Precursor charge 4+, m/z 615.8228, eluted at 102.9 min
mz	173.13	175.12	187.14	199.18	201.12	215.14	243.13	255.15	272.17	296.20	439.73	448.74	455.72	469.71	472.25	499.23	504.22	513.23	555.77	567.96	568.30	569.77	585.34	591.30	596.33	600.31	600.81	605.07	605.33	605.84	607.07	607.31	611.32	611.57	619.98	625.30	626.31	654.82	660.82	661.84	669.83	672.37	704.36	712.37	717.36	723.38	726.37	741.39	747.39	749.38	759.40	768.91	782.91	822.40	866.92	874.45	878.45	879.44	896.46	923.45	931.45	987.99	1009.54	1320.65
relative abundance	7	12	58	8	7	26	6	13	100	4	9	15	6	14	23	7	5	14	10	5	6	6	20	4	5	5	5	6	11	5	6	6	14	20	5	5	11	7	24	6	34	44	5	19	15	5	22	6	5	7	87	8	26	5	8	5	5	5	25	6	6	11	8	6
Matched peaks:
* 272.17 = y2
* 759.40 = y7
* 187.14 = a2
* 672.37 = y6
* 215.14 = b2
* 896.46 = y8
* 472.25 = y4
* 585.34 = y5
* 611.57 = precursor-NH3(4+)
* 448.74 = y8(2+)
* 611.32 = precursor-H2O(4+)
* 255.15 = y2-NH3
* 175.12 = y1
* 439.73 = y8-H2O(2+)
* 1009.54 = y9
* 201.12 = int. SI
* 173.13 = int. SI-CO
* 749.38 = y21(3+)
* 1320.65 = b13-H2O
* 741.39 = y7-H2O
* 243.13 = int. LE
* 596.33 = y11-H2O(2+)
* 878.45 = y8-H2O
Top hit: TLLEGSGLESIISIIHSSLAEPR plus a calcium ion in place of two protons (+37.947 Da), site not determined, 40%

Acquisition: Sample origin: Homo sapiens. Recorded for this sample: material: anti-Flag immunoprecipitate from whole-cell lysate; extract: Flag affinity pull-down, SDS-PAGE gel bands. Protein digestion was performed with trypsin. MS2 spectra: HCD, acquired on Q Exactive HF.